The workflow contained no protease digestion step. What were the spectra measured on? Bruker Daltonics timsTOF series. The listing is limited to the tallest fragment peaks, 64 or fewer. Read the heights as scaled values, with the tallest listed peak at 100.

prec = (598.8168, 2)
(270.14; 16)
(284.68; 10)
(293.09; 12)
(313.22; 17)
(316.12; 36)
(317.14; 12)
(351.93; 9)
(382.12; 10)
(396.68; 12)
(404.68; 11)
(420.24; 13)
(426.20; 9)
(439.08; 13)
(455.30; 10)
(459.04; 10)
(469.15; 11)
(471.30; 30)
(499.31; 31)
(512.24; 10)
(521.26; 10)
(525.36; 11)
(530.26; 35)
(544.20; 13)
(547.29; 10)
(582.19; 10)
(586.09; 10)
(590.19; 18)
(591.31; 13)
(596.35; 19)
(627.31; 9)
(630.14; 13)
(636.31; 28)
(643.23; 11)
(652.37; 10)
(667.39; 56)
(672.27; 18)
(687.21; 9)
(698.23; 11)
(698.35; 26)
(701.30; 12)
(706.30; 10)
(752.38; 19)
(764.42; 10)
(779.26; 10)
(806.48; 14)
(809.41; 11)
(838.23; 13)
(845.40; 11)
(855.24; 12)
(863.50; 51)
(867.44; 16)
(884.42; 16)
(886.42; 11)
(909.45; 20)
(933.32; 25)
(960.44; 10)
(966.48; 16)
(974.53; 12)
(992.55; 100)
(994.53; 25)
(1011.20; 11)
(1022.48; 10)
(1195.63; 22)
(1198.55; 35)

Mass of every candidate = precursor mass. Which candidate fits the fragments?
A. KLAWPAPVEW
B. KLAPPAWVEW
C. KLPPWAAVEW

(A)
Tally of matched b and y ions: 10 for A, 5 for B and 3 for C.

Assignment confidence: 0.99
Matched peaks: y4 530.26, y6 698.35, y7 884.42, b3 313.22, b4 499.31, b5 596.35, b6 667.39, b7 764.42, b8 863.50, b9 992.55, y2-H2O 316.12, y4-H2O 512.24, b9-H2O 974.53, a4 471.30, internal AWPA 426.20